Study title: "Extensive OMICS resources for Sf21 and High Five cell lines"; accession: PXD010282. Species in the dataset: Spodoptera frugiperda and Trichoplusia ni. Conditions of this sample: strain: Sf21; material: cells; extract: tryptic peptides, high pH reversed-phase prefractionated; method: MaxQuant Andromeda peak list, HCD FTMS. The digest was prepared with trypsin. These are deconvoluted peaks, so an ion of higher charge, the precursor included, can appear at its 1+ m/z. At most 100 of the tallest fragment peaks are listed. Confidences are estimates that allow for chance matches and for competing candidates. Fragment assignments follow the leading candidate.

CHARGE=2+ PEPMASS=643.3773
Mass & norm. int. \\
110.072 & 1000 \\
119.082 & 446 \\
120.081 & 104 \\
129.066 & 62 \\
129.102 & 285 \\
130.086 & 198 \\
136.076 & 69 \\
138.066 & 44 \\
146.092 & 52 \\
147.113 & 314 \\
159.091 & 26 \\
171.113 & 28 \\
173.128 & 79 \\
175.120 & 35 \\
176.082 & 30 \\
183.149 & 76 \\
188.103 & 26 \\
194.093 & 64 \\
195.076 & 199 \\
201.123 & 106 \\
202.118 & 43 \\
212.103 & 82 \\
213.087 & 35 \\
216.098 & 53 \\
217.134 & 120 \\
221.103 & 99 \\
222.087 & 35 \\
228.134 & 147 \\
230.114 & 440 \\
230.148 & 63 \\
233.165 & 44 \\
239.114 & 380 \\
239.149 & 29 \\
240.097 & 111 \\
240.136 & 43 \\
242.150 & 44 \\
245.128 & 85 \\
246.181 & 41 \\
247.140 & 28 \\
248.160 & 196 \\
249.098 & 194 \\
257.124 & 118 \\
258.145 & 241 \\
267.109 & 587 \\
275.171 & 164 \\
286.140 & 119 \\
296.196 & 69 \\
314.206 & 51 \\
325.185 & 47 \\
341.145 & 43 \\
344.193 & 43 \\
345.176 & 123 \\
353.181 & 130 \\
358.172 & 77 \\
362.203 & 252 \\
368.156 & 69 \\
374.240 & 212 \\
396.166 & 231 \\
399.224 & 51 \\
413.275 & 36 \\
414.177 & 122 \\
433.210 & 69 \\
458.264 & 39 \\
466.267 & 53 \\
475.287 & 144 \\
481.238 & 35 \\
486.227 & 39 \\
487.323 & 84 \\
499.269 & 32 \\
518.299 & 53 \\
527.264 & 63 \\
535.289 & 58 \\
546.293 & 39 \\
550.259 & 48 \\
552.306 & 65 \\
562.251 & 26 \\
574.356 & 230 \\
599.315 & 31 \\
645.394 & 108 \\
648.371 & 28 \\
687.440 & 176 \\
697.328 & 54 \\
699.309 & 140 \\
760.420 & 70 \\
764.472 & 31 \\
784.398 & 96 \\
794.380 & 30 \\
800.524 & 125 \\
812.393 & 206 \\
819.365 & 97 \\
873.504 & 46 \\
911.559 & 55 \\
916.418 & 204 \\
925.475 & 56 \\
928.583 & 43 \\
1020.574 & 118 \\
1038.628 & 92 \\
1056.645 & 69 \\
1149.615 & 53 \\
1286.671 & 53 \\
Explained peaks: 147.11 is y1, 275.17 is y2, 374.24 is y3, 487.32 is y4, 574.36 is y5, 687.44 is y6, 800.52 is y7, 928.58 is y8, 1056.65 is y9, 230.11 is b2, 358.17 is b3, 486.23 is b4, 599.32 is b5, 129.10 is y1-H2O, 130.09 is y1-NH3, 258.15 is y2-NH3, 911.56 is y8-NH3, 1038.63 is y9-H2O, 212.10 is b2-H2O, 213.09 is b2-NH3, 341.15 is b3-NH3, 202.12 is a2, 296.20 is internal-LLS-H2O, 314.21 is internal-LLS, 413.28 is internal-LSIV
Putative peptide: TQQQLLSIVQK
How sure: near certain
Mods: none
Molecular formula: C56H100N16O18
Calculated mass: 1284.7402 Da
Explained intensity: 28%
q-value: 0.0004
Order not fixed by the main ion series: T1-Q2